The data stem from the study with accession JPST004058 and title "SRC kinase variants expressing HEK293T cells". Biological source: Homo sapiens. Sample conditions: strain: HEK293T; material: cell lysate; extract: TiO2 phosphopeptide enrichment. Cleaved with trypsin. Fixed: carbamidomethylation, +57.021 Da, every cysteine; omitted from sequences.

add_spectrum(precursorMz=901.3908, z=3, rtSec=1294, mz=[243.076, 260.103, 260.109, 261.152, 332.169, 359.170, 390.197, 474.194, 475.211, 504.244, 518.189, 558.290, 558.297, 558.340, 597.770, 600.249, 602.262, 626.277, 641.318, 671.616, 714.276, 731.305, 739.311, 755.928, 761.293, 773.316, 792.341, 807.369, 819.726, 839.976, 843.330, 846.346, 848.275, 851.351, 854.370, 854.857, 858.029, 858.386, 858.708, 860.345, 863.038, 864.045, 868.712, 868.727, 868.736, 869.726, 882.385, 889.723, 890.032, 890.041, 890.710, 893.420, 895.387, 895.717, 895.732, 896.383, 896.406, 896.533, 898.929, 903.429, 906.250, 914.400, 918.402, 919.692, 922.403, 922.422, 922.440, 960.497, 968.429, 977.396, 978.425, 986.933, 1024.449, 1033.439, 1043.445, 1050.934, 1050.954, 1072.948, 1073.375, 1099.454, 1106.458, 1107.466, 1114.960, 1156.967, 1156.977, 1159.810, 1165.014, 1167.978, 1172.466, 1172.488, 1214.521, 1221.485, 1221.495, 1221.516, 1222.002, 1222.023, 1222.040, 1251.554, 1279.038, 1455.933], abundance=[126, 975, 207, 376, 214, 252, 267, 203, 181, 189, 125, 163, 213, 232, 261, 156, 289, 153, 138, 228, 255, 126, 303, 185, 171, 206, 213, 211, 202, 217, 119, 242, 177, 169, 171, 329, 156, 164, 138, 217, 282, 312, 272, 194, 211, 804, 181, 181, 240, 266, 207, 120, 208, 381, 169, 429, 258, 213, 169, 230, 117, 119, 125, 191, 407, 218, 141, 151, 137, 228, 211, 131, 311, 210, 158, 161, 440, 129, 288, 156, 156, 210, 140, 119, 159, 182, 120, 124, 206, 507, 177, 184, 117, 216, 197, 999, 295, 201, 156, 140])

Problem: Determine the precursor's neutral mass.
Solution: With 1.00728 as the proton mass, (m/z − 1.00728) × 3 = 2701.151 Da.

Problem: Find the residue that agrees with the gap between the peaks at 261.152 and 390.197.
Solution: The interval measures 129.045 and matches glutamate (E), residue mass 129.043.

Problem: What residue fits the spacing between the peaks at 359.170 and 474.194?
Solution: The gap amounts to 115.024; the matching residue is aspartate (D) at residue mass 115.027.

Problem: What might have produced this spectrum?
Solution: MQVDQEEPHVEEQQQQT(ph)PAENK
Probability: 0.99
Other candidates: none close

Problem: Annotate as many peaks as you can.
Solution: 1222.02 (y(20)²⁺), 1172.49 (y(19)²⁺), 1050.95 (y(17)²⁺), 895.72 (parent-NH3³⁺), 261.15 (y(2)), 739.31 (y(6)), 602.26 (b(5)), 390.20 (y(3)), 714.28 (b(6)-NH3), 359.17 (b(3)), 977.40 (y(8)-H2O), 860.35 (b(7)), 1107.47 (y(9)-NH3 13C), 895.39 (parent-H2O³⁺), 260.11 (b(2)), 474.19 (b(4)), 1251.55 (y(10)), 1222.00 (b(20)²⁺ 13C), 868.73 (parent-H3PO4³⁺), 854.37 (b(14)²⁺), 558.29 (y(5)), 1156.98 (b(19)²⁺), 1106.46 (y(9)-NH3), 626.28 (y(10)²⁺), 1114.96 (y(18)²⁺), 641.32 (y(6)-H3PO4), 1072.95 (b(17)²⁺), 243.08 (b(2)-NH3), 731.31 (b(6)), 918.40 (b(15)²⁺), 843.33 (b(7)-NH3), 1221.50 (b(20)²⁺)